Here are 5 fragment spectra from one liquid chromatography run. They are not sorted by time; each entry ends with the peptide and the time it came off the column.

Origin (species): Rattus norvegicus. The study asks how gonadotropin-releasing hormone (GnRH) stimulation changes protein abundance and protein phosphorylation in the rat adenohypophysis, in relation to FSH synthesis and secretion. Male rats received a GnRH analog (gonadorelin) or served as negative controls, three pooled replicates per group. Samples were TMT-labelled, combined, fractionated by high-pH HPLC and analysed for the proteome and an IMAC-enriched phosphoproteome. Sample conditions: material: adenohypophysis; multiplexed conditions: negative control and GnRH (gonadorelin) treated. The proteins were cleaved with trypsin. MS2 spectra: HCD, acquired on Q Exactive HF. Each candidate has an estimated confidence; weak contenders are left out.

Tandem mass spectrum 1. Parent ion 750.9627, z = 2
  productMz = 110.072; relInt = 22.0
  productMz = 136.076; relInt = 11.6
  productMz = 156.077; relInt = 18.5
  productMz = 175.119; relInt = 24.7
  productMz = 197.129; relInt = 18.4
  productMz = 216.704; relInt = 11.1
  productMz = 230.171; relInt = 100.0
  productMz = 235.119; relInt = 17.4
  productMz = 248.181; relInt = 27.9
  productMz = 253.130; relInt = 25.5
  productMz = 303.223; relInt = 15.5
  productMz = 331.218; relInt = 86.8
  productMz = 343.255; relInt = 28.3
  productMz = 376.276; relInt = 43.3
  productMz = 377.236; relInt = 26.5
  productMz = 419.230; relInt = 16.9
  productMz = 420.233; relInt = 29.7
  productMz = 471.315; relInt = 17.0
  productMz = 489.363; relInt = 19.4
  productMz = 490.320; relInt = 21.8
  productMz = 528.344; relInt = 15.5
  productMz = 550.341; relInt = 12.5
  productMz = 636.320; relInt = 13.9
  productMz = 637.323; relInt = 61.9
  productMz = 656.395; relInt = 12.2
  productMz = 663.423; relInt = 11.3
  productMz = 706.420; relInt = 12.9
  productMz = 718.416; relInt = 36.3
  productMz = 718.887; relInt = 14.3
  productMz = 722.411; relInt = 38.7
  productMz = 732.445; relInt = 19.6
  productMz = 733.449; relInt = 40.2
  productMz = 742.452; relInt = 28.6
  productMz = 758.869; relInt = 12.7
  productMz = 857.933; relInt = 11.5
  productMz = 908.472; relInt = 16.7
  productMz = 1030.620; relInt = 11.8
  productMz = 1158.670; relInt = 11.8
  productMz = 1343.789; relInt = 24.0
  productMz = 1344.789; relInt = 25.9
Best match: [TMT6plex]-LQANVQELK[TMT6plex] [very strong]
Identified fragments:
  productMz = 110.072; relInt = 22.0; ion = n/a
  productMz = 136.076; relInt = 11.6; ion = n/a
  productMz = 156.077; relInt = 18.5; ion = n/a
  productMz = 175.119; relInt = 24.7; ion = n/a
  productMz = 197.129; relInt = 18.4; ion = n/a
  productMz = 216.704; relInt = 11.1; ion = n/a
  productMz = 230.171; relInt = 100.0; ion = whole tag
  productMz = 235.119; relInt = 17.4; ion = n/a
  productMz = 248.181; relInt = 27.9; ion = n/a
  productMz = 253.130; relInt = 25.5; ion = n/a
  productMz = 303.223; relInt = 15.5; ion = n/a
  productMz = 331.218; relInt = 86.8; ion = n/a
  productMz = 343.255; relInt = 28.3; ion = b1
  productMz = 376.276; relInt = 43.3; ion = y1
  productMz = 377.236; relInt = 26.5; ion = n/a
  productMz = 419.230; relInt = 16.9; ion = n/a
  productMz = 420.233; relInt = 29.7; ion = n/a
  productMz = 471.315; relInt = 17.0; ion = b2
  productMz = 489.363; relInt = 19.4; ion = y2
  productMz = 490.320; relInt = 21.8; ion = n/a
  productMz = 528.344; relInt = 15.5; ion = n/a
  productMz = 550.341; relInt = 12.5; ion = n/a
  productMz = 636.320; relInt = 13.9; ion = n/a
  productMz = 637.323; relInt = 61.9; ion = n/a
  productMz = 656.395; relInt = 12.2; ion = b4
  productMz = 663.423; relInt = 11.3; ion = n/a
  productMz = 706.420; relInt = 12.9; ion = n/a
  productMz = 718.416; relInt = 36.3; ion = n/a
  productMz = 718.887; relInt = 14.3; ion = n/a
  productMz = 722.411; relInt = 38.7; ion = n/a
  productMz = 732.445; relInt = 19.6; ion = n/a
  productMz = 733.449; relInt = 40.2; ion = n/a
  productMz = 742.452; relInt = 28.6; ion = parent-NH3++
  productMz = 758.869; relInt = 12.7; ion = n/a
  productMz = 857.933; relInt = 11.5; ion = n/a
  productMz = 908.472; relInt = 16.7; ion = n/a
  productMz = 1030.620; relInt = 11.8; ion = y7
  productMz = 1158.670; relInt = 11.8; ion = y8
  productMz = 1343.789; relInt = 24.0; ion = n/a
  productMz = 1344.789; relInt = 25.9; ion = n/a
Eluted at 37.0 min

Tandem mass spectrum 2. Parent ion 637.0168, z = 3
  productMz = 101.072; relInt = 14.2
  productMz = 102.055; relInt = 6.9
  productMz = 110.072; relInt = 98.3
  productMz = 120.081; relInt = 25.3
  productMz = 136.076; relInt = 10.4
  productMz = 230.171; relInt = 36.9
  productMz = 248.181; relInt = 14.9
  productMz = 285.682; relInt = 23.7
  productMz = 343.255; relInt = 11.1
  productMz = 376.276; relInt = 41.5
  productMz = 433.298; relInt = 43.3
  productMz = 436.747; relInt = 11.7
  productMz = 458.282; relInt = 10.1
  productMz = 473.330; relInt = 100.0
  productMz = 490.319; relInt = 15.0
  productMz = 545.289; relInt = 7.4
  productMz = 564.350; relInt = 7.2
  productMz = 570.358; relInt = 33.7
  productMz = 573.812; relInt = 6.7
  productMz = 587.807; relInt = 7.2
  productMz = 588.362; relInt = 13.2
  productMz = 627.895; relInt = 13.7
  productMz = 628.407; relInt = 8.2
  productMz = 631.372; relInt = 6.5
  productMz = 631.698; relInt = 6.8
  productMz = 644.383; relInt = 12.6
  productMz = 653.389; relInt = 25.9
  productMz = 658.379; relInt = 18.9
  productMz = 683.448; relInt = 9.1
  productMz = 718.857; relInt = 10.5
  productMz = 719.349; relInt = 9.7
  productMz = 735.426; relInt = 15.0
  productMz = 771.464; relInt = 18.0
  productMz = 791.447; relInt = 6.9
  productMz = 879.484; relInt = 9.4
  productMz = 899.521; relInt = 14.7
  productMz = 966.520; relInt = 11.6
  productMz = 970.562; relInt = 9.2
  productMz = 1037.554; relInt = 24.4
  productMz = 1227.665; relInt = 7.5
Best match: [TMT6plex]-LFYPESAHFDPK[TMT6plex] [very strong]
Identified fragments:
  productMz = 101.072; relInt = 14.2; ion = n/a
  productMz = 102.055; relInt = 6.9; ion = immonium E
  productMz = 110.072; relInt = 98.3; ion = immonium H
  productMz = 120.081; relInt = 25.3; ion = immonium F
  productMz = 136.076; relInt = 10.4; ion = immonium Y
  productMz = 230.171; relInt = 36.9; ion = whole tag
  productMz = 248.181; relInt = 14.9; ion = n/a
  productMz = 285.682; relInt = 23.7; ion = y3-H2O++
  productMz = 343.255; relInt = 11.1; ion = b1
  productMz = 376.276; relInt = 41.5; ion = y1
  productMz = 433.298; relInt = 43.3; ion = n/a
  productMz = 436.747; relInt = 11.7; ion = y5++
  productMz = 458.282; relInt = 10.1; ion = n/a
  productMz = 473.330; relInt = 100.0; ion = y2
  productMz = 490.319; relInt = 15.0; ion = b2
  productMz = 545.289; relInt = 7.4; ion = n/a
  productMz = 564.350; relInt = 7.2; ion = n/a
  productMz = 570.358; relInt = 33.7; ion = n/a
  productMz = 573.812; relInt = 6.7; ion = n/a
  productMz = 587.807; relInt = 7.2; ion = b8++
  productMz = 588.362; relInt = 13.2; ion = y3
  productMz = 627.895; relInt = 13.7; ion = n/a
  productMz = 628.407; relInt = 8.2; ion = n/a
  productMz = 631.372; relInt = 6.5; ion = n/a
  productMz = 631.698; relInt = 6.8; ion = n/a
  productMz = 644.383; relInt = 12.6; ion = n/a
  productMz = 653.389; relInt = 25.9; ion = b3
  productMz = 658.379; relInt = 18.9; ion = n/a
  productMz = 683.448; relInt = 9.1; ion = n/a
  productMz = 718.857; relInt = 10.5; ion = b10++
  productMz = 719.349; relInt = 9.7; ion = n/a
  productMz = 735.426; relInt = 15.0; ion = y4
  productMz = 771.464; relInt = 18.0; ion = n/a
  productMz = 791.447; relInt = 6.9; ion = n/a
  productMz = 879.484; relInt = 9.4; ion = b5
  productMz = 899.521; relInt = 14.7; ion = n/a
  productMz = 966.520; relInt = 11.6; ion = b6
  productMz = 970.562; relInt = 9.2; ion = n/a
  productMz = 1037.554; relInt = 24.4; ion = b7
  productMz = 1227.665; relInt = 7.5; ion = n/a
Further peaks fit a co-eluting peptide: [TMT6plex]-WELIQAQELHGK[TMT6plex] (3+, m/z 637.37): y2 433.298, y3 570.358, b3 658.379, b4 771.464, b5 899.521, b6 970.562, b8 1227.665
Eluted at 43.9 min

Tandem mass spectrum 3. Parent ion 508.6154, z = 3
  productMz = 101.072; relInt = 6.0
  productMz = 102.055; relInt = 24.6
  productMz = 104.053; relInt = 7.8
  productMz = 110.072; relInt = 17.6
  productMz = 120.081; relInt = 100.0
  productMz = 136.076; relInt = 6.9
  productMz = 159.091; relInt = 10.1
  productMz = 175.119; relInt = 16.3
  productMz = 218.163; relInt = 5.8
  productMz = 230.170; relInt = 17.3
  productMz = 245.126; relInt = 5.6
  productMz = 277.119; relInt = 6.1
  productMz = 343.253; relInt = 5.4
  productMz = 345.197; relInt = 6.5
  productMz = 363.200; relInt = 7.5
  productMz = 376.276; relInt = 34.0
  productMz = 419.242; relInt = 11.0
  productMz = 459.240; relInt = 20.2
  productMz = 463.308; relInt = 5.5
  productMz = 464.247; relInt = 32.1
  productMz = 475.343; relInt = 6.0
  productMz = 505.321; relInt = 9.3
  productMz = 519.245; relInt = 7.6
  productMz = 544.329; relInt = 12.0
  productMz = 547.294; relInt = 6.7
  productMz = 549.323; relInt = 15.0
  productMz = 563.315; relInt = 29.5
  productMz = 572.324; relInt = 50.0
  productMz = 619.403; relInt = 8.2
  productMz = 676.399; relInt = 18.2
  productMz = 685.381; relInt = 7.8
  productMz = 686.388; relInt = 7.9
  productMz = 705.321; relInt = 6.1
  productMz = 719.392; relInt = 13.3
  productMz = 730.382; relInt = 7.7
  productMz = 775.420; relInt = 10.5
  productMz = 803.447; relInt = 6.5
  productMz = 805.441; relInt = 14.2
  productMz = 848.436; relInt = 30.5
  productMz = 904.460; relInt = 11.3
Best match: [TMT6plex]-DNLFEIVTTSR [very strong]
Identified fragments:
  productMz = 101.072; relInt = 6.0; ion = n/a
  productMz = 102.055; relInt = 24.6; ion = immonium E
  productMz = 104.053; relInt = 7.8; ion = n/a
  productMz = 110.072; relInt = 17.6; ion = n/a
  productMz = 120.081; relInt = 100.0; ion = immonium F
  productMz = 136.076; relInt = 6.9; ion = n/a
  productMz = 159.091; relInt = 10.1; ion = n/a
  productMz = 175.119; relInt = 16.3; ion = y1
  productMz = 218.163; relInt = 5.8; ion = n/a
  productMz = 230.170; relInt = 17.3; ion = whole tag
  productMz = 245.126; relInt = 5.6; ion = y2-NH3
  productMz = 277.119; relInt = 6.1; ion = internal FE
  productMz = 343.253; relInt = 5.4; ion = n/a
  productMz = 345.197; relInt = 6.5; ion = b1
  productMz = 363.200; relInt = 7.5; ion = y3
  productMz = 376.276; relInt = 34.0; ion = n/a
  productMz = 419.242; relInt = 11.0; ion = n/a
  productMz = 459.240; relInt = 20.2; ion = b2
  productMz = 463.308; relInt = 5.5; ion = n/a
  productMz = 464.247; relInt = 32.1; ion = y4
  productMz = 475.343; relInt = 6.0; ion = n/a
  productMz = 505.321; relInt = 9.3; ion = n/a
  productMz = 519.245; relInt = 7.6; ion = n/a
  productMz = 544.329; relInt = 12.0; ion = a3
  productMz = 547.294; relInt = 6.7; ion = n/a
  productMz = 549.323; relInt = 15.0; ion = n/a
  productMz = 563.315; relInt = 29.5; ion = y5
  productMz = 572.324; relInt = 50.0; ion = b3
  productMz = 619.403; relInt = 8.2; ion = n/a
  productMz = 676.399; relInt = 18.2; ion = y6
  productMz = 685.381; relInt = 7.8; ion = n/a
  productMz = 686.388; relInt = 7.9; ion = n/a
  productMz = 705.321; relInt = 6.1; ion = n/a
  productMz = 719.392; relInt = 13.3; ion = b4
  productMz = 730.382; relInt = 7.7; ion = n/a
  productMz = 775.420; relInt = 10.5; ion = n/a
  productMz = 803.447; relInt = 6.5; ion = n/a
  productMz = 805.441; relInt = 14.2; ion = y7
  productMz = 848.436; relInt = 30.5; ion = b5
  productMz = 904.460; relInt = 11.3; ion = n/a
Eluted at 47.8 min

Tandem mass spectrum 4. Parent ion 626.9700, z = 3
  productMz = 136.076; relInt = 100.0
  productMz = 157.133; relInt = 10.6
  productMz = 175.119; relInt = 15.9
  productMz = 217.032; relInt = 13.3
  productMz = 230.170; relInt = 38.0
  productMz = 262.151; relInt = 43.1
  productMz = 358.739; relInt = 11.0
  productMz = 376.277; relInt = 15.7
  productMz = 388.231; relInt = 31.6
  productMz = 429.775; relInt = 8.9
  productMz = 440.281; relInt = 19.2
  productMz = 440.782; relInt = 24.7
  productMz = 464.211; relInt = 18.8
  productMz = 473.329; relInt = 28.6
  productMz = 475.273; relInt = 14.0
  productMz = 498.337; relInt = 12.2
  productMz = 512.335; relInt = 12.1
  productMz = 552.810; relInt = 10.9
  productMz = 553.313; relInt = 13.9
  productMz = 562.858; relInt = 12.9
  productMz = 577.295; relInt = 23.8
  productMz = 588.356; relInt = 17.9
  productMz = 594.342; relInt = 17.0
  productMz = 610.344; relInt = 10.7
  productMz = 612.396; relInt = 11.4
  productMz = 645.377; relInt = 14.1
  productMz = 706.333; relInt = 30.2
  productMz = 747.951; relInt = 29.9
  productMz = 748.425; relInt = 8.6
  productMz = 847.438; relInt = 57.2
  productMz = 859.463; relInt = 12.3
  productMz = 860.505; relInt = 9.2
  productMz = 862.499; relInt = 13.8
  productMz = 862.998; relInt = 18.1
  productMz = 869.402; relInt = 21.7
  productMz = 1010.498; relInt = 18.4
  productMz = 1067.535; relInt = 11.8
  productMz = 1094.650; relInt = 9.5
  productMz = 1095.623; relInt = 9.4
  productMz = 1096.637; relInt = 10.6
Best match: [TMT6plex]-STGLGSDYYELSDSR [very strong]
Identified fragments:
  productMz = 136.076; relInt = 100.0; ion = immonium Y
  productMz = 157.133; relInt = 10.6; ion = n/a
  productMz = 175.119; relInt = 15.9; ion = y1
  productMz = 217.032; relInt = 13.3; ion = n/a
  productMz = 230.170; relInt = 38.0; ion = whole tag
  productMz = 262.151; relInt = 43.1; ion = y2
  productMz = 358.739; relInt = 11.0; ion = n/a
  productMz = 376.277; relInt = 15.7; ion = n/a
  productMz = 388.231; relInt = 31.6; ion = n/a
  productMz = 429.775; relInt = 8.9; ion = n/a
  productMz = 440.281; relInt = 19.2; ion = n/a
  productMz = 440.782; relInt = 24.7; ion = n/a
  productMz = 464.211; relInt = 18.8; ion = y4
  productMz = 473.329; relInt = 28.6; ion = n/a
  productMz = 475.273; relInt = 14.0; ion = b3
  productMz = 498.337; relInt = 12.2; ion = n/a
  productMz = 512.335; relInt = 12.1; ion = n/a
  productMz = 552.810; relInt = 10.9; ion = n/a
  productMz = 553.313; relInt = 13.9; ion = n/a
  productMz = 562.858; relInt = 12.9; ion = n/a
  productMz = 577.295; relInt = 23.8; ion = y5
  productMz = 588.356; relInt = 17.9; ion = b4
  productMz = 594.342; relInt = 17.0; ion = n/a
  productMz = 610.344; relInt = 10.7; ion = n/a
  productMz = 612.396; relInt = 11.4; ion = n/a
  productMz = 645.377; relInt = 14.1; ion = b5
  productMz = 706.333; relInt = 30.2; ion = y6
  productMz = 747.951; relInt = 29.9; ion = n/a
  productMz = 748.425; relInt = 8.6; ion = n/a
  productMz = 847.438; relInt = 57.2; ion = b7
  productMz = 859.463; relInt = 12.3; ion = n/a
  productMz = 860.505; relInt = 9.2; ion = n/a
  productMz = 862.499; relInt = 13.8; ion = n/a
  productMz = 862.998; relInt = 18.1; ion = n/a
  productMz = 869.402; relInt = 21.7; ion = y7
  productMz = 1010.498; relInt = 18.4; ion = b8
  productMz = 1067.535; relInt = 11.8; ion = n/a
  productMz = 1094.650; relInt = 9.5; ion = n/a
  productMz = 1095.623; relInt = 9.4; ion = n/a
  productMz = 1096.637; relInt = 10.6; ion = n/a
Eluted at 34.6 min

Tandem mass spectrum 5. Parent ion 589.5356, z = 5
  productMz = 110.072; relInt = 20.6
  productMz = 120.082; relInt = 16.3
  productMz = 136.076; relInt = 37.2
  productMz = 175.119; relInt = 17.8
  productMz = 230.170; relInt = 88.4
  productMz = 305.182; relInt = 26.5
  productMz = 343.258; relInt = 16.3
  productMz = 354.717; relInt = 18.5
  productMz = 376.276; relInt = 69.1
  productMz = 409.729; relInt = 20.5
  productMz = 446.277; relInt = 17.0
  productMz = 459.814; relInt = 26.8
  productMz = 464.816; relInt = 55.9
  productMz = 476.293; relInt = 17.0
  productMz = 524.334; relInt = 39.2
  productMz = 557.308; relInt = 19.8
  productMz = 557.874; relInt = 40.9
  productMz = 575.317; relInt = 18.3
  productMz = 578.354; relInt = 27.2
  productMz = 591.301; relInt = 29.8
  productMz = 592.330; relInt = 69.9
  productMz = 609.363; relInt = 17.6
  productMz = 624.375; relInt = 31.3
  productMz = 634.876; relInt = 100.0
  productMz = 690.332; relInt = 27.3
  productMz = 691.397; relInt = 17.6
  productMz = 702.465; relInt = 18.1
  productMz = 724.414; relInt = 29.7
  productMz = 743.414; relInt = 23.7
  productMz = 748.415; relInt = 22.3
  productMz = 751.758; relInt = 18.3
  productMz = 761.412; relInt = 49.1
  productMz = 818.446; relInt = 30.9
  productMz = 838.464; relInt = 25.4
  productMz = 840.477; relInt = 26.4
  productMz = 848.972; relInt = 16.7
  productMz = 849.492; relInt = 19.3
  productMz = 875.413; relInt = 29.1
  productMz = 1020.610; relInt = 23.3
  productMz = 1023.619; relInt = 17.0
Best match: [TMT6plex]-YAAGVGYK[TMT6plex]PMAEAEEANK[TMT6plex]K[TMT6plex] [very strong]
Identified fragments:
  productMz = 110.072; relInt = 20.6; ion = n/a
  productMz = 120.082; relInt = 16.3; ion = n/a
  productMz = 136.076; relInt = 37.2; ion = immonium Y
  productMz = 175.119; relInt = 17.8; ion = n/a
  productMz = 230.170; relInt = 88.4; ion = whole tag
  productMz = 305.182; relInt = 26.5; ion = n/a
  productMz = 343.258; relInt = 16.3; ion = n/a
  productMz = 354.717; relInt = 18.5; ion = n/a
  productMz = 376.276; relInt = 69.1; ion = y1
  productMz = 409.729; relInt = 20.5; ion = n/a
  productMz = 446.277; relInt = 17.0; ion = n/a
  productMz = 459.814; relInt = 26.8; ion = y4++
  productMz = 464.816; relInt = 55.9; ion = n/a
  productMz = 476.293; relInt = 17.0; ion = n/a
  productMz = 524.334; relInt = 39.2; ion = y5++
  productMz = 557.308; relInt = 19.8; ion = n/a
  productMz = 557.874; relInt = 40.9; ion = n/a
  productMz = 575.317; relInt = 18.3; ion = n/a
  productMz = 578.354; relInt = 27.2; ion = internal GYK[TMT6plex]
  productMz = 591.301; relInt = 29.8; ion = n/a
  productMz = 592.330; relInt = 69.9; ion = b4
  productMz = 609.363; relInt = 17.6; ion = n/a
  productMz = 624.375; relInt = 31.3; ion = y7++
  productMz = 634.876; relInt = 100.0; ion = b8++
  productMz = 690.332; relInt = 27.3; ion = n/a
  productMz = 691.397; relInt = 17.6; ion = b5
  productMz = 702.465; relInt = 18.1; ion = n/a
  productMz = 724.414; relInt = 29.7; ion = y9++
  productMz = 743.414; relInt = 23.7; ion = n/a
  productMz = 748.415; relInt = 22.3; ion = b6
  productMz = 751.758; relInt = 18.3; ion = y14+++
  productMz = 761.412; relInt = 49.1; ion = n/a
  productMz = 818.446; relInt = 30.9; ion = n/a
  productMz = 838.464; relInt = 25.4; ion = y11++
  productMz = 840.477; relInt = 26.4; ion = n/a
  productMz = 848.972; relInt = 16.7; ion = b12++
  productMz = 849.492; relInt = 19.3; ion = n/a
  productMz = 875.413; relInt = 29.1; ion = n/a
  productMz = 1020.610; relInt = 23.3; ion = n/a
  productMz = 1023.619; relInt = 17.0; ion = n/a
Eluted at 33.7 min